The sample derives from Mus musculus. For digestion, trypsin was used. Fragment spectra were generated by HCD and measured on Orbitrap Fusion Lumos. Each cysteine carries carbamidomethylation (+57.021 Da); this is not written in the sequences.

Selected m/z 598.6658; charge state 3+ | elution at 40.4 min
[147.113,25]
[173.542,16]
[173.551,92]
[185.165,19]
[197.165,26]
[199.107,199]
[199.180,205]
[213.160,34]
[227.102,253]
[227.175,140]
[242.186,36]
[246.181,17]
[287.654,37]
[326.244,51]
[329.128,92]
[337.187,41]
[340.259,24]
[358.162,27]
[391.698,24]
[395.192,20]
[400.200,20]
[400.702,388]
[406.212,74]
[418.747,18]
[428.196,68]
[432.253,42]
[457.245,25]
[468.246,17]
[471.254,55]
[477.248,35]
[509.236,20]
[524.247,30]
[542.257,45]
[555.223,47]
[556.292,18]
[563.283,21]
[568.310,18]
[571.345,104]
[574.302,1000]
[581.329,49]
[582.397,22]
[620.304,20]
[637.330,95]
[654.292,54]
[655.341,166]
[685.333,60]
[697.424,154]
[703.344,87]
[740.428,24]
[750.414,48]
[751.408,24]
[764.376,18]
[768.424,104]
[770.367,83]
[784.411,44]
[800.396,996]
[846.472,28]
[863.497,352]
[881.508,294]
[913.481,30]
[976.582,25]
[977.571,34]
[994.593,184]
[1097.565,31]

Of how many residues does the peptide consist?
Residues: 16.

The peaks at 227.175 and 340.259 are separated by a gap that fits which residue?
The match is leucine or isoleucine (L/I): gap 113.084, residue mass 113.084.

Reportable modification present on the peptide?
No modifications to list.

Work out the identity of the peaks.
- 147.11: y1
- 246.18: y2
- 406.21: y3
- 477.25: y4
- 574.30: y5
- 287.65: y5²⁺
- 703.34: y6
- 800.40: y7
- 400.70: y7²⁺
- 913.48: y8
- 457.25: y8²⁺
- 1097.57: y10
- 784.41: y14²⁺
- 227.18: b2
- 340.26: b3
- 582.40: b5
- 697.42: b6
- 881.51: b8
- 994.59: b9
- 685.33: y6-H2O
- 391.70: y7-H2O²⁺
- 863.50: b8-H2O
- 432.25: b8-H2O²⁺
- 976.58: b9-H2O
- 977.57: b9-NH3
- 199.18: a2
- 199.11: int. PE-CO
- 227.10: int. PE
- 242.19: int. IK
- 329.13: int. PAC
- 395.19: int. PEPA
- 428.20: int. PACV
- 471.25: int. IKND
- 555.22: int. PEPAC
- 654.29: int. PEPACV

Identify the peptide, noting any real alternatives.
IIIKNDPSLPEPACVK
Est. probability: 99%

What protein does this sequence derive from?
Asparagine--tRNA ligase, cytoplasmic (Nars1, Q8BP47), residues 112 to 127.

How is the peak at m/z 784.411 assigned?
m/z 784.411: y14²⁺, the last 14 residues (IKNDPSLPEPACVK), charge 2+.

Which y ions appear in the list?
y1, y2, y3, y4, y5, y6, y7, y8, y10 and y14.